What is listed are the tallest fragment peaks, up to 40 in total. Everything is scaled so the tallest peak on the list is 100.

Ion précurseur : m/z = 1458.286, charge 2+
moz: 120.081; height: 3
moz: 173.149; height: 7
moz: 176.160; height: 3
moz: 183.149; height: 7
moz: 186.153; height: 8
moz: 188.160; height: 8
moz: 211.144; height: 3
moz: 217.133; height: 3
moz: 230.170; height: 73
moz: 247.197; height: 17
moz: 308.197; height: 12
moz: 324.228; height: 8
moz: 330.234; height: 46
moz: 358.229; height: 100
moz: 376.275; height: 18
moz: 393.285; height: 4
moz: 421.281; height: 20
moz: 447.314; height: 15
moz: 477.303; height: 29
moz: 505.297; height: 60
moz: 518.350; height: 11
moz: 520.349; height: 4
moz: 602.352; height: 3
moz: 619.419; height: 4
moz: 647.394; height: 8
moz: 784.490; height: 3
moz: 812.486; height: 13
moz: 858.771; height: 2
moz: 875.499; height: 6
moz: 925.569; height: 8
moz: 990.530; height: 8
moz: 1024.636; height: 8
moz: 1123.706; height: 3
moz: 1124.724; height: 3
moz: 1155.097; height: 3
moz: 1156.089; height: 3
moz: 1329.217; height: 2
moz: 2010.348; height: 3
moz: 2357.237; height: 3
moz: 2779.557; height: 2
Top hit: (+229.16)-QFPPILVVLASAESEDDVEEAAK(+229.16) - almost certain, 99%
Chemical formula: C125[13C]8H213N27[15N]2O43; Calculated monoisotopic mass: 2914.5581 Da; Cleavages seen: 13 of 22; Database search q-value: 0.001; Neutral mass: 2914.557 Da; Order not fixed by the main ion series: P4-I5, L9-D16, V18-E19
Matched peaks:
120.081 → imm F
183.149 → int. PI-CO
211.144 → int. PI
230.170 → tag ion
308.197 → int. PPI
324.228 → int. PIL
330.234 → a1
358.229 → b1
376.275 → y1
421.281 → int. PPIL
447.314 → y2
477.303 → a2
505.297 → b2
518.350 → y3
520.349 → int. PPILV
602.352 → b3
619.419 → int. PPILVV
647.394 → y4
784.490 → a5
812.486 → b5
875.499 → y6
925.569 → b6
990.530 → y7
1024.636 → b7
1123.706 → b8

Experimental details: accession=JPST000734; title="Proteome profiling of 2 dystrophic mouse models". Source organism: Mus musculus. The enzyme used for digestion was trypsin. Measured on Q Exactive (HCD).